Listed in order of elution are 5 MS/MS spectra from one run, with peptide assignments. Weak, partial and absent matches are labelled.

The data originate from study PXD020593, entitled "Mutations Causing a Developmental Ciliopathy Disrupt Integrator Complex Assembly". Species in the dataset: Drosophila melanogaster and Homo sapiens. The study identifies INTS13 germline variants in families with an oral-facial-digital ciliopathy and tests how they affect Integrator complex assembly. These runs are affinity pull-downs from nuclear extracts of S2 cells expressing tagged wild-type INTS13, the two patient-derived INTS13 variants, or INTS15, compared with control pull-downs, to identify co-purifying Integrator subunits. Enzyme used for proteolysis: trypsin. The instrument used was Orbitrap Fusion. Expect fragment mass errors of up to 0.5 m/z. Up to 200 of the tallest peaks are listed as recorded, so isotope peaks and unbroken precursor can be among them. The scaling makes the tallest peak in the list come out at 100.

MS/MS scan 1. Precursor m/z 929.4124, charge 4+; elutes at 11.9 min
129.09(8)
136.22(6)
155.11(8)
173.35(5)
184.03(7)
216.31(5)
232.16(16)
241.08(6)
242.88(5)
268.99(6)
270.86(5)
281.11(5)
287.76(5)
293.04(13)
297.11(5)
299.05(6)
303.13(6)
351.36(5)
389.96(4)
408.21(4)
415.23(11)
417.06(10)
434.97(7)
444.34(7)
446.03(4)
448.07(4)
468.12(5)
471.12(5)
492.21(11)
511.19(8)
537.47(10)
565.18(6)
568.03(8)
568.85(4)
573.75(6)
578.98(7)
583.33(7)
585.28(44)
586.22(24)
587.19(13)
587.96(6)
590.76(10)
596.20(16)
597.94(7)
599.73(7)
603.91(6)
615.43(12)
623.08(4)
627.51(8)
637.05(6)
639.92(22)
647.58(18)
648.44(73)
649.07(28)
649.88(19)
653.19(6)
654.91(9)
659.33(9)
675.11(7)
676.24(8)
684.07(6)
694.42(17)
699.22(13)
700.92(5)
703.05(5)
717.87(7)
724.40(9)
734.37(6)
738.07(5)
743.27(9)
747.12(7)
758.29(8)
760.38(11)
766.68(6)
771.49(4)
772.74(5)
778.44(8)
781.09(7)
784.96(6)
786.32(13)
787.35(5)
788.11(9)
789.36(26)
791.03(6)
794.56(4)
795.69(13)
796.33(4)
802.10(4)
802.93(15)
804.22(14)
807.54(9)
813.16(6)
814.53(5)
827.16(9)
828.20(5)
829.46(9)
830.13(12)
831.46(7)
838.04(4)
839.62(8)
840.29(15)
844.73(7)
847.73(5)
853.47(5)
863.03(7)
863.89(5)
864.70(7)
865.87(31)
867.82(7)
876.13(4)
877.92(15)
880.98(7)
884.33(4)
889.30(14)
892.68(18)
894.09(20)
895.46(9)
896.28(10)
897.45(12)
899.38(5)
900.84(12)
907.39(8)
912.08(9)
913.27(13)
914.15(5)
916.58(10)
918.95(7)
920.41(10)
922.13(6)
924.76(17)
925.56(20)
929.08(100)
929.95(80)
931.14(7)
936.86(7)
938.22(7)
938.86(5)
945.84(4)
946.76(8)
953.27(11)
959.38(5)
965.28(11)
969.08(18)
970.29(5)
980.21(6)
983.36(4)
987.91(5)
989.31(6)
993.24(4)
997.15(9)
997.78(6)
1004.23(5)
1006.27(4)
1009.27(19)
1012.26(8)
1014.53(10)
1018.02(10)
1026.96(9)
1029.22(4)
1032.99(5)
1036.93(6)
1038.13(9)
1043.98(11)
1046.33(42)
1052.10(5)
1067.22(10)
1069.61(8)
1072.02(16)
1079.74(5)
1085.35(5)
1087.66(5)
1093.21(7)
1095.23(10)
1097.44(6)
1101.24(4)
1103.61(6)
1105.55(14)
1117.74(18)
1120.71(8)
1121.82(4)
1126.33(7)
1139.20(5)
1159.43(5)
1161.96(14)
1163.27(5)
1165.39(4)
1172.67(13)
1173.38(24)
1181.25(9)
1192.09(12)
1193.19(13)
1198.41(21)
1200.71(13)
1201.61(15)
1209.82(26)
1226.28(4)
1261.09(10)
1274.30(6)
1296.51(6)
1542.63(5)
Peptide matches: {"AENSGHPGGENGSTQHLESSGGPSSGPPNSNSNPANAGR with an M+1 precursor": "more likely than not, 70%", "AENSGHPGGEN(deam)GSTQHLESSGGPSSGPPNSNSNPANAGR": "less likely, 15%"}
The extra dalton could be deamidation or an isotope peak.
Protein's organism: Drosophila melanogaster; Precursor neutral mass: 3713.620 Da (M+1 peak)
Marked peaks (first sequence): 232.16 (y2); 303.13 (y3); 417.06 (y4); 585.28 (y6); 699.22 (y7); 786.32 (y8); 1198.41 (y12); 596.20 (b6); 597.94 (b13(2+)); 1046.33 (b22(2+)); 297.11 (b3-H2O); 789.36 (b9-H2O); 1542.63 (b16-H2O); 648.44 (b14(2+) or y13(2+)); 924.76 (p-H2O(4+)); 787.35 (y8 M+1)

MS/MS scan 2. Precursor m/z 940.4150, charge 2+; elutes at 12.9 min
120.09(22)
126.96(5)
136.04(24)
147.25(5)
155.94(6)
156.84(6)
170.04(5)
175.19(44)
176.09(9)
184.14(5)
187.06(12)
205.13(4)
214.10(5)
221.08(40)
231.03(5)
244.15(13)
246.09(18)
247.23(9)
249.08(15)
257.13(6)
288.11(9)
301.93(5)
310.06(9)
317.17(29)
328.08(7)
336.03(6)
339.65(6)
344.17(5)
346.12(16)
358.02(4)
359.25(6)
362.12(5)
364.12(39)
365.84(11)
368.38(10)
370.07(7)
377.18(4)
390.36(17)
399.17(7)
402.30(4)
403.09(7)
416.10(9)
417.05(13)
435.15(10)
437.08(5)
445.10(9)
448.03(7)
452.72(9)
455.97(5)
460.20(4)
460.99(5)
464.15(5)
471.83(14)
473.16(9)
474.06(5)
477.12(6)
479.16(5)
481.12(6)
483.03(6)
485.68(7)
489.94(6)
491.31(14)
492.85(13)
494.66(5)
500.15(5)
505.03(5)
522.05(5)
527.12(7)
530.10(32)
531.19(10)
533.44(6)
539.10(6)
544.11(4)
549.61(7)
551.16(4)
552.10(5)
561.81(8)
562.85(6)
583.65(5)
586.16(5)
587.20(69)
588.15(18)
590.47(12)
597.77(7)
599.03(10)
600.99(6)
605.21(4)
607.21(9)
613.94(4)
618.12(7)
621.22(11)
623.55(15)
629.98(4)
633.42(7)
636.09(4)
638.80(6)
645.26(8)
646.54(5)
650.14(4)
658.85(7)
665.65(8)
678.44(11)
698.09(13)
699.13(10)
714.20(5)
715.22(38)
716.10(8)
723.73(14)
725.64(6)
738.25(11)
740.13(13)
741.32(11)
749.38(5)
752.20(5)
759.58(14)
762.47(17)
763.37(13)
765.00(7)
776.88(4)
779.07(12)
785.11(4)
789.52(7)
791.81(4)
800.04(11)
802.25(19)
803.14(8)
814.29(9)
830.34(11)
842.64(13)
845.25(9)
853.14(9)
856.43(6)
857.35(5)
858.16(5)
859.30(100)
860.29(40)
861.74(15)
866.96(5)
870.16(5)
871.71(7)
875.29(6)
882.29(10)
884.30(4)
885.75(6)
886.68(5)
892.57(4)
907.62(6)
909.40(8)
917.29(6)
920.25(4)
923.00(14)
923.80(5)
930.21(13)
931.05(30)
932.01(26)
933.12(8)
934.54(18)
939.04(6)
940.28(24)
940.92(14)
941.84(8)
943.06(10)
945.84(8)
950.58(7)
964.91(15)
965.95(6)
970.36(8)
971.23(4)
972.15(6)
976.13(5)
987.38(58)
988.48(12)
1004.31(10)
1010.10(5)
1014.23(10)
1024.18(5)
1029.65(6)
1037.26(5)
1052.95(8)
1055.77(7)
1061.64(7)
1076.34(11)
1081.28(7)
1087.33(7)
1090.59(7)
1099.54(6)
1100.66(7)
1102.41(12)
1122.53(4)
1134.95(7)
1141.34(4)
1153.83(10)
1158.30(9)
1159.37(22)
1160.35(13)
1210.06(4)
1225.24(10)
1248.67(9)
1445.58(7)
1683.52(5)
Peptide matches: {"FTDADGNGN(deam)GAGSQGGGVAAR": "more likely than not, 80%", "FTDADGN(deam)GNGAGSQGGGVAAR": "less likely, 10%"}
Positional isomers that this scan does not fully resolve.
Protein's organism: Drosophila melanogaster; Precursor neutral mass: 1878.815 Da
Marked peaks (first sequence): 175.19 (y1); 246.09 (y2); 317.17 (y3); 416.10 (y4); 473.16 (y5); 530.10 (y6); 587.20 (y7); 715.22 (y8); 802.25 (y9); 859.30 (y10); 930.21 (y11); 987.38 (y12); 1102.41 (y13); 1159.37 (y14); 1445.58 (y17); 249.08 (b2); 364.12 (b3); 435.15 (b4); 607.21 (b6); 399.17 (y4-NH3); 970.36 (y12-NH3); 1141.34 (y14-H2O); 231.03 (b2-H2O); 346.12 (b3-H2O); 417.05 (b4-H2O); 875.29 (b9-H2O); 1004.31 (b11-NH3); 221.08 (a2); 336.03 (a3); 522.05 (a5); 531.19 (y6 M+1); 588.15 (y7 M+1); 716.10 (y8 M+1); 803.14 (y9 M+1); 860.29 (y10 M+1); 971.23 (y12-NH3 M+1); 988.48 (y12 M+1); 1160.35 (y14 M+1)

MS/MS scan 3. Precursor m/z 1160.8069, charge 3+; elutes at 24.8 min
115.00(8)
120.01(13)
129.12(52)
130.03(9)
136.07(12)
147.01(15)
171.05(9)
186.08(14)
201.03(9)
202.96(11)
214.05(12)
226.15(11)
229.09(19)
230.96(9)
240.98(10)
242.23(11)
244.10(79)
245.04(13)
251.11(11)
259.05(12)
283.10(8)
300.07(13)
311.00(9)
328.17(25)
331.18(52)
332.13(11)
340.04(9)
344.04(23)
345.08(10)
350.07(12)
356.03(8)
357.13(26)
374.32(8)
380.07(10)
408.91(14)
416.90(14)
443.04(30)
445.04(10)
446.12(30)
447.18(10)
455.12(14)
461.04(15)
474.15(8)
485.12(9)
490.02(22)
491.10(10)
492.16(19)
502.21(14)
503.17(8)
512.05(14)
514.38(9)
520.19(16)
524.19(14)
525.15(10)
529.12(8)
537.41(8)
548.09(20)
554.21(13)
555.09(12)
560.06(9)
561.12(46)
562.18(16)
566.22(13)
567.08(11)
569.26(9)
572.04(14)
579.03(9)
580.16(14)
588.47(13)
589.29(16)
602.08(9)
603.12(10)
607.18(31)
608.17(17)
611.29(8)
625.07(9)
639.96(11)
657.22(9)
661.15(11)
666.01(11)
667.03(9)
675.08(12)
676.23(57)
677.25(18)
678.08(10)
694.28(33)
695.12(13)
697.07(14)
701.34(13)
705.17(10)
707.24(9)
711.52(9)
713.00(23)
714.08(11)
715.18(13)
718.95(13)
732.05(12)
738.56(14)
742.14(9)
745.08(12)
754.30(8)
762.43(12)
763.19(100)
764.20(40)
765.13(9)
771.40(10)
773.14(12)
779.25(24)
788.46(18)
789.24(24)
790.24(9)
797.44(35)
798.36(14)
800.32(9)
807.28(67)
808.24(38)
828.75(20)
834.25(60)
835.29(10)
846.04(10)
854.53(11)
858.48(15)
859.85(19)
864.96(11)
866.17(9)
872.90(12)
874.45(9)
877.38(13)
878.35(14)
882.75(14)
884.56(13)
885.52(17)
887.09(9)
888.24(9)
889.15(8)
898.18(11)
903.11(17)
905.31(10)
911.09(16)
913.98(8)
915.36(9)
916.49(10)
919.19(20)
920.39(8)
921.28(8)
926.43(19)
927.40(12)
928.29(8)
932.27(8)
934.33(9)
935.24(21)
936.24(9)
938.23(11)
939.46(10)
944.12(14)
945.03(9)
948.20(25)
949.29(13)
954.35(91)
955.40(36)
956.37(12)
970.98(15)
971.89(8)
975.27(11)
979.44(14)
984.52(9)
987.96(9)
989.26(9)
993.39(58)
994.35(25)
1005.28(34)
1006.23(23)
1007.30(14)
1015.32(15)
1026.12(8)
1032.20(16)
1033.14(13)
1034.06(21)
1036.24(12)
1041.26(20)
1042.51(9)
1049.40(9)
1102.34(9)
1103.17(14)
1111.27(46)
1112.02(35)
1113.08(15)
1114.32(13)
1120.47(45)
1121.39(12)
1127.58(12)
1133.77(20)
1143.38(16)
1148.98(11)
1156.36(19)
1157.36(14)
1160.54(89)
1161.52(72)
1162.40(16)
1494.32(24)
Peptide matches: {"KIDYSSLFSDEEEDGGNVGSDDDGNASDDDSPK with an M+1 precursor": "almost certain, 99%"}
Formula: C140H207N37O67; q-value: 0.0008; Protein's organism: Drosophila melanogaster; Precursor neutral mass: 3479.399 Da (M+1 peak); Order taken from the database: K1-D3, S9-D10, E11-G15, G16-N17, G19-D22
Marked peaks: 147.01 (y1); 244.10 (y2); 331.18 (y3); 446.12 (y4); 561.12 (y5); 676.23 (y6); 763.19 (y7); 834.25 (y8); 948.20 (y9); 1005.28 (y10); 1120.47 (y11); 797.44 (y16(2+)); 882.75 (y18(2+)); 357.13 (b3); 520.19 (b4); 607.18 (b5); 694.28 (b6); 807.28 (b7); 954.35 (b8); 1156.36 (b10); 993.39 (b18(2+)); 1102.34 (y11-H2O); 502.21 (b4-H2O); 214.05 (a2); 120.01 (imm. F); 136.07 (imm. Y); 447.18 (y4 M+1); 562.18 (y5 M+1); 695.12 (b6 M+1); 764.20 (y7 M+1); 808.24 (b7 M+1); 835.29 (y8 M+1); 949.29 (y9 M+1); 955.40 (b8 M+1); 1006.23 (y10 M+1); 1121.39 (y11 M+1); 1157.36 (b10 M+1)

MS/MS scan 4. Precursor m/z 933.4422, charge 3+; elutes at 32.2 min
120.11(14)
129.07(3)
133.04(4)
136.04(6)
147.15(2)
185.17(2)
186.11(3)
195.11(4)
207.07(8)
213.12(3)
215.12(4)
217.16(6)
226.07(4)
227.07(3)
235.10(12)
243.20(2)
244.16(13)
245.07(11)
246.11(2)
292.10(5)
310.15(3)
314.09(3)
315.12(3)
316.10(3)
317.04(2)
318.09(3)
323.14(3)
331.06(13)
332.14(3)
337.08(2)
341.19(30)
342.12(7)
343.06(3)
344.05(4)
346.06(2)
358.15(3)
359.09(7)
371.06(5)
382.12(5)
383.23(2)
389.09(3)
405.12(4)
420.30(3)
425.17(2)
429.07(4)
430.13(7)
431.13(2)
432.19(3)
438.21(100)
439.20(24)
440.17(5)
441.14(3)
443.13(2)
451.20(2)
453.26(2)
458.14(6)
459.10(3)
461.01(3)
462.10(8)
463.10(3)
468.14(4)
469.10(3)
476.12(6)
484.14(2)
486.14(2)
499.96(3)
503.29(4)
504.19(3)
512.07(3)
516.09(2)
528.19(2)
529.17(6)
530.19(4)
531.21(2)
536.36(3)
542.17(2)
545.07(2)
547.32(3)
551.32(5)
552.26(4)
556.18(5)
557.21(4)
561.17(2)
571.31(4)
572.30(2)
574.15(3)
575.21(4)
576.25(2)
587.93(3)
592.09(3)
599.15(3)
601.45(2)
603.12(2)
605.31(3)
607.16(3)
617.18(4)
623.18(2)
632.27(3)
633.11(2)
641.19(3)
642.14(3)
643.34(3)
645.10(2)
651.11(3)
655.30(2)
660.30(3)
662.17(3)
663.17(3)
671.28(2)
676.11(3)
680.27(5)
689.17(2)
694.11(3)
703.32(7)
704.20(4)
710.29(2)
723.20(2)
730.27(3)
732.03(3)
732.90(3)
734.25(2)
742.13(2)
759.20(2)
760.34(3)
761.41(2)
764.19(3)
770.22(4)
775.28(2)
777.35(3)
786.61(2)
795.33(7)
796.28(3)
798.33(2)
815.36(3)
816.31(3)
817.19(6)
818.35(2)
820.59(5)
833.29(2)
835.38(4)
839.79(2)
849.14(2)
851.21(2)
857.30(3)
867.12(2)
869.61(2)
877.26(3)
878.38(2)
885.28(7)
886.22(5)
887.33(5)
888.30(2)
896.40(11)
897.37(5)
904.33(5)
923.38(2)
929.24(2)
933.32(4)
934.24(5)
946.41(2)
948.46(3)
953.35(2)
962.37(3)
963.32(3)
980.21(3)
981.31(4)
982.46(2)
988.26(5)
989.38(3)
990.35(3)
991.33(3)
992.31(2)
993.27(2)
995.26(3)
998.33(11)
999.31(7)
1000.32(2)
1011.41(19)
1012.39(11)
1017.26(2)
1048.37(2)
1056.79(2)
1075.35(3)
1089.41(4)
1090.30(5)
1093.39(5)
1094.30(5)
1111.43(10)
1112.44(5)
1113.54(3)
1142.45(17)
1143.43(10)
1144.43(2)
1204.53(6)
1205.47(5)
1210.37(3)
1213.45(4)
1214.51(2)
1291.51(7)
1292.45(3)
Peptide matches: {"YAFSTAEDLIVDENAM(ox)DTDELPPPK with an M+1 precursor": "highly likely, 85%", "YAFSTAEDLIVDEN(deam)AM(ox)DTDELPPPK": "less likely, 5%"}
The extra dalton could be deamidation or an isotope peak.
Formula: C122H185N27O46S; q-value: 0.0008; Protein's organism: Drosophila melanogaster; Precursor neutral mass: 2797.305 Da (M+1 peak); Order taken from the database: Y1-A2, S4-A6, V11-M16, D19-E20, P24-K25
Marked peaks (first sequence): 244.16 (y2); 341.19 (y3); 438.21 (y4); 551.32 (y5); 795.33 (y7); 896.40 (y8); 1011.41 (y9); 235.10 (b2); 382.12 (b3); 641.19 (b6); 770.22 (b7); 885.28 (b8); 998.33 (b9); 1111.43 (b10); 207.07 (a2); 120.11 (imm. F); 439.20 (y4 M+1); 796.28 (y7 M+1); 886.22 (b8 M+1); 897.37 (y8 M+1); 999.31 (b9 M+1); 1012.39 (y9 M+1); 1112.44 (b10 M+1)

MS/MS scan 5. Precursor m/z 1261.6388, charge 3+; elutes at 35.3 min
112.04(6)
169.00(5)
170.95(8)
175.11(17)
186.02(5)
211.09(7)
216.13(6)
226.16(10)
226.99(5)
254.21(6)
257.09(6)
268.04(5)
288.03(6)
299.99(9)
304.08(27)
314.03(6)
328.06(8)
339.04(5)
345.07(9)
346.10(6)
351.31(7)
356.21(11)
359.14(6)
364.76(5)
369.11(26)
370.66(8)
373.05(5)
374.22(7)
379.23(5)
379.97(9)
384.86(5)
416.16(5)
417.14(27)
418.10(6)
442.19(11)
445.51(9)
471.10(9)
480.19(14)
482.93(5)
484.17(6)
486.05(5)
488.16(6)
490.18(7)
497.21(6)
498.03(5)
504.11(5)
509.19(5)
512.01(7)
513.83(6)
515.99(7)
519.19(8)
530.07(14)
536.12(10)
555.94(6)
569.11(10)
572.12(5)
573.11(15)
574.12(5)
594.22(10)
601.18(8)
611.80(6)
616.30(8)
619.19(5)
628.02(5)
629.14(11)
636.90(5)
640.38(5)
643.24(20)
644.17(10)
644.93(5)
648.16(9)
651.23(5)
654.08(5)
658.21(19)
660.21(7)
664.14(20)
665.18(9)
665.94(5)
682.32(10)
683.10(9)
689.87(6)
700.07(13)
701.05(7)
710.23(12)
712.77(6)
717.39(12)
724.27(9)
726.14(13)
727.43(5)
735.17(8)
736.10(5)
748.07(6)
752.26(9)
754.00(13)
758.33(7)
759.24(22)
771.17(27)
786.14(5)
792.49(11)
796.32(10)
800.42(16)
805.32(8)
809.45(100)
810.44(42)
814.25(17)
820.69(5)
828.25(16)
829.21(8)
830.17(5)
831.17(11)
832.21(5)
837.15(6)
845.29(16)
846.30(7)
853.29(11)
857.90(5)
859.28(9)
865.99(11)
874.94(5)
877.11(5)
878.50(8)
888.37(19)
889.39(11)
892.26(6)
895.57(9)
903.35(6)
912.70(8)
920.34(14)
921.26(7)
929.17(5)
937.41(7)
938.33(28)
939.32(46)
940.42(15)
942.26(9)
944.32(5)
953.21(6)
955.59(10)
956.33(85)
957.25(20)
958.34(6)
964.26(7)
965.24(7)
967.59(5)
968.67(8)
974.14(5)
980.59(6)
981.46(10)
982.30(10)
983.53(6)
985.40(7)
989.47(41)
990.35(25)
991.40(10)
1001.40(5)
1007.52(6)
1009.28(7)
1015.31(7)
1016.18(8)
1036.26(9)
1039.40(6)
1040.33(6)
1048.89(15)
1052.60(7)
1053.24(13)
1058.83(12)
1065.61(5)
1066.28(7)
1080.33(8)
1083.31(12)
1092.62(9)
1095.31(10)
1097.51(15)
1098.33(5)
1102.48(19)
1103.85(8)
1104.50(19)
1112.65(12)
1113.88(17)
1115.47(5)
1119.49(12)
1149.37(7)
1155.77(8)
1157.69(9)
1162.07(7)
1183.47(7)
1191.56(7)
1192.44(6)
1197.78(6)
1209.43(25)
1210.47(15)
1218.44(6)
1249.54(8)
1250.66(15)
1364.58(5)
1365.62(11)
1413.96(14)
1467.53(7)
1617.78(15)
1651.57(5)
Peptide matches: {"GQPTSTQQQPPALTNSATENLPGVDFLTETQLLER with an M+1 precursor": "highly likely, 95%"}
Formula: C162H261N45O59; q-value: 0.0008; Protein's organism: Drosophila melanogaster; Precursor neutral mass: 3781.895 Da (M+1 peak); Order taken from the database: G1-Q2, P3-S5, P11-N20, P22-V24, Q31-L32
Marked peaks: 175.11 (y1); 304.08 (y2); 417.14 (y3); 658.21 (y5); 759.24 (y6); 888.37 (y7); 989.47 (y8); 1102.48 (y9); 1249.54 (y10); 1364.58 (y11); 1617.78 (y14); 809.45 (y14(2+)); 865.99 (y15(2+)); 1365.62 (y25(2+)); 1413.96 (y26(2+)); 186.02 (b2); 471.10 (b5); 572.12 (b6); 828.25 (b8); 956.33 (b9); 1209.43 (b24(2+)); 169.00 (b2-NH3); 938.33 (b9-H2O); 939.32 (b9-NH3); 418.10 (y3 M+1); 829.21 (b8 M+1); 889.39 (y7 M+1); 940.42 (b9-NH3 M+1); 957.25 (b9 M+1); 990.35 (y8 M+1)